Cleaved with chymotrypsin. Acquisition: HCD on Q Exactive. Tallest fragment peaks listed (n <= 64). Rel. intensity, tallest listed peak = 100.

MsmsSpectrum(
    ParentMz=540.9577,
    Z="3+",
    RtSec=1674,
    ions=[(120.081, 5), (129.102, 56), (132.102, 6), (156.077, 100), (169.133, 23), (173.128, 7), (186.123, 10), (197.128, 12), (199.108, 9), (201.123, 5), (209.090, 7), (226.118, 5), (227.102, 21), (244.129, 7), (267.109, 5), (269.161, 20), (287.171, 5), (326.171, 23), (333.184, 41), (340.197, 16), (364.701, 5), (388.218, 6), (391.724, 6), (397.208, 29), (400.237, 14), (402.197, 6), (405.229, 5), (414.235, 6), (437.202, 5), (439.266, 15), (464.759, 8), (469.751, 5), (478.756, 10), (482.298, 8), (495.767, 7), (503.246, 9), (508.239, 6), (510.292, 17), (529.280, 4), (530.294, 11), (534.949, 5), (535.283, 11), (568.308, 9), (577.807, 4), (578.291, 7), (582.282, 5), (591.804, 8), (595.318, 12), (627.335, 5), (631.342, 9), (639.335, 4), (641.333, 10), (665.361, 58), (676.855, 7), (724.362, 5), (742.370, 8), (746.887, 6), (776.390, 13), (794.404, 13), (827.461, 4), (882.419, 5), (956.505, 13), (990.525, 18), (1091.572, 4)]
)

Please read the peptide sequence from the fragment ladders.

The precursor sits at m/z 540.9577 with charge 3+, so the neutral mass is 1619.851 Da.

y ions: C-terminus first, starting mass water plus a proton (19.018):
y1 156.077: +137.059 = H
y2 269.161: +113.084 = L/I
y3 340.197: +71.036 = A
y4 439.266: +99.069 = V
y5 568.308: +129.042 = E
y6 665.361: +97.053 = P
y7 794.404: +129.043 = E
y9 990.525: +196.121 = possibly P + V (order not shown)
y10 1091.572: +101.047 = T
MH+ minus the last y ion: 529.29 = an unresolved gap

In the b series, reading runs from the N-terminus and begins at a proton (1.007):
b2 244.129: +243.122 = possibly D + K, or R + S (order not shown)
b4 402.197: +158.068 = possibly A + S, or G + T (order not shown)
b5 530.294: +128.097 = K
b6 631.342: +101.048 = T
b8 827.461: +196.119 = possibly P + V (order not shown)
b9 956.505: +129.044 = E

Result: <gap 243.122><gap 158.068>KT<gap 196.119>EPEVALH, incomplete where a mass is shown. L = Leu or Ile.

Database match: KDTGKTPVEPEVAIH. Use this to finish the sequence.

243.122 Da is KD, whose residues add up to 243.122.
158.068 Da is TG, whose residues add up to 158.069.
196.119 Da is PV, whose residues add up to 196.121.
The peptide's calculated mass is 1619.852 Da.

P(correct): 99%
Peak assignments: y1 156.077, y6 665.361, y6(2+) 333.184, PEVA internal 397.208, PVE internal 326.171, PV-CO internal 169.133, b2-NH3 227.102, y2 269.161, y9 990.525, PEVAI internal 510.292, y3 340.197, y4 439.266, y7 794.404, y7-H2O 776.390, b9 956.505, PV internal 197.128, b5 530.294, p-NH3(3+) 535.283, b9(2+) 478.756, GK internal 186.123, b12(2+) 641.333, y5 568.308, b6 631.342, TP internal 199.108, b11(2+) 591.804, b2 244.129, b13(2+) 676.855, y9(2+) 495.767, TGKT internal 388.218, b8(2+) 414.235, y14(2+) 746.887, b4 402.197, p-H2O(3+) 534.949, b2-H2O 226.118, b7(2+) 364.701, b9-H2O(2+) 469.751, b8-H2O(2+) 405.229, TGK internal 287.171, y10 1091.572, b8 827.461